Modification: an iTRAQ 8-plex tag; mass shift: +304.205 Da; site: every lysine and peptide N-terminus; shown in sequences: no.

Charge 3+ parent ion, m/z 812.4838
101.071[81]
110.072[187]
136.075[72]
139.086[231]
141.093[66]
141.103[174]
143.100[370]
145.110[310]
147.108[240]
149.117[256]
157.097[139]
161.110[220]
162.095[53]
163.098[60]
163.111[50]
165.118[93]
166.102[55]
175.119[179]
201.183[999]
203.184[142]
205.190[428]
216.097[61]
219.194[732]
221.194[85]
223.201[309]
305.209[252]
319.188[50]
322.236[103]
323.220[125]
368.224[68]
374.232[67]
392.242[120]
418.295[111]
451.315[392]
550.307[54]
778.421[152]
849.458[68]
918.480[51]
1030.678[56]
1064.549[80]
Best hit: SGTLDASQLEVFKK, probability 0.90
PTMs: only the fixed ones
Monoisotopic mass: 2434.4200 Da
Precursor error: +3.9 ppm
Precursor neutral mass: 2434.430 Da
Order not shown by the fragments: G2-T3, L4-D5, S7-Q8, L9-V11, F12-K13
Peaks accounted for:
* 451.315 = y1
* 1030.678 = y3
* 392.242 = b1
* 550.307 = b3
* 778.421 = b5
* 849.458 = b6
* 1064.549 = b8
* 918.480 = b7-18
* 101.071 = imm(Q)
* 305.209 = intact tag

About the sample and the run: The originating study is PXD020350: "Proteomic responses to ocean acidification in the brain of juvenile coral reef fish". Sample from Acanthochromis polyacanthus. Conditions of this sample: material: whole brain; time: juvenile, 5 weeks old; extract: protein, tryptic peptides, SCX fractionated; mixed channels: control and elevated CO2 (short-term, long-term, inter-generational) for sensitive and tolerant parental phenotypes. Proteolytic enzyme: trypsin. MS used: Q Exactive HF.